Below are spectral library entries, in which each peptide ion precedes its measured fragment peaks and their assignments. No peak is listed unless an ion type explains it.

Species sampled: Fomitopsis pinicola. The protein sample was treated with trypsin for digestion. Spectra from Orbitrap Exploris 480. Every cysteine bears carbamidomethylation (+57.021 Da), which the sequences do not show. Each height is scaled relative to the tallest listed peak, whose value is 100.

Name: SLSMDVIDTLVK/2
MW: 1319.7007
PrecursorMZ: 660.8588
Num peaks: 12
129.102 8 y1-H2O
147.113 7 y1
173.129 100 a2
201.123 27 b2
270.146 6 b3-H2O
288.155 6 b3
334.106 6 internal SMD
460.314 7 y4
688.430 8 y6
787.487 6 y7
902.519 13 y8
1120.596 17 y10
Conf.: secure

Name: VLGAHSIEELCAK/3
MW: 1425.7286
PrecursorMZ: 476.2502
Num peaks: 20
129.102 35 y1-H2O
130.086 15 y1-NH3
133.044 23 immonium C(cam)
147.113 26 y1
185.165 100 a2
201.124 10 y2-NH3
213.159 18 b2
218.150 24 y2
266.125 22 internal GAH
353.158 20 internal GAHS
378.182 30 y3
534.763 24 y9-H2O 2+
543.765 35 y9 2+
598.789 10 y11-H2O 2+
607.793 23 y11 2+
620.304 11 y5
664.338 32 y12 2+
749.351 26 y6
862.433 24 y7
949.468 58 y8
Conf.: secure

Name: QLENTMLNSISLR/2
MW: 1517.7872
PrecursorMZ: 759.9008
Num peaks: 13
175.120 50 y1
214.155 92 a2
224.140 63 b2-H2O
242.149 53 b2
371.193 62 b3
575.349 62 y5
689.403 53 y6
750.888 58 precursor-H2O 2+
802.482 77 y7
933.516 100 y8
1034.552 69 y9
1148.618 70 y10
1277.658 75 y11
Conf.: secure